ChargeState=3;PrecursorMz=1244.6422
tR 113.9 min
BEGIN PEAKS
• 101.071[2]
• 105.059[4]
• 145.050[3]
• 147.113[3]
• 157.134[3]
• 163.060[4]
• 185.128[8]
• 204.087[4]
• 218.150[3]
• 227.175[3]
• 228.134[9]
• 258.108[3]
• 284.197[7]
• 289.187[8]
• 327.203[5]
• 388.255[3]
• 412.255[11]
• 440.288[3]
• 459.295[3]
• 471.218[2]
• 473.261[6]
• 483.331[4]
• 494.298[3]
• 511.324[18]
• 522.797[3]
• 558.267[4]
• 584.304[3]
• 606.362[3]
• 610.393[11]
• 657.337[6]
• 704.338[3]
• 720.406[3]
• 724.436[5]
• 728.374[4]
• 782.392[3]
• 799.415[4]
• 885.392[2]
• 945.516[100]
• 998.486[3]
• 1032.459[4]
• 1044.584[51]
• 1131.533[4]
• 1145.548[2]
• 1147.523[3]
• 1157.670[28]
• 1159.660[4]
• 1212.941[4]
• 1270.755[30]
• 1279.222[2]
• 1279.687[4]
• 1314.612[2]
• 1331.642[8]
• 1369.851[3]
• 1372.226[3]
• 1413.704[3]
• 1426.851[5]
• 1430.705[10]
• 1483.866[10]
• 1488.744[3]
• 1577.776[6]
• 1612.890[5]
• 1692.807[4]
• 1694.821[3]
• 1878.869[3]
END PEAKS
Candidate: ALVQVVNC(triox)NGERVFDGELQEGGVLIVPQNFAVAAK (confidence 85%)
Modifications: trioxidation on C8
Chemical formula: C163H263N45O53S
Calculated mass: 3730.8989 Da
Matched intensity: 83%
Precursor neutral mass: 3730.905 Da
Identified fragments: immonium Q 101.071, y1 147.113, a2 157.134, b2 185.128, y2 218.150, int LI 227.175, int VQ 228.134, int QE 258.108, b3 284.197, y3 289.187, int VQV 327.203, y4 388.255, b4 412.255, int LVQV 440.288, y5 459.295, y9++ 473.261, a5 483.331, b5-NH3 494.298, b5 511.324, y10++ 522.797, int PQNFA 558.267, y6 606.362, b6 610.393, int PQNFAV 657.337, y7 720.406, b7 724.436, y9 945.516, y10 1044.584, y11 1157.670, y12 1270.755, b12-NH3 1314.612, b12 1331.642, y26++ 1372.226, y14 1426.851, b13 1430.705, y15 1483.866, b14 1577.776, b15 1692.807, b17 1878.869

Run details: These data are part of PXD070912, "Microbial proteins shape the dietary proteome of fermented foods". Experimental condition: material: tempeh; extract: SDS lysate, S-Trap tryptic peptides. Proteolytic enzyme: trypsin. Recorded with HCD fragmentation (instrument: Orbitrap Exploris 480).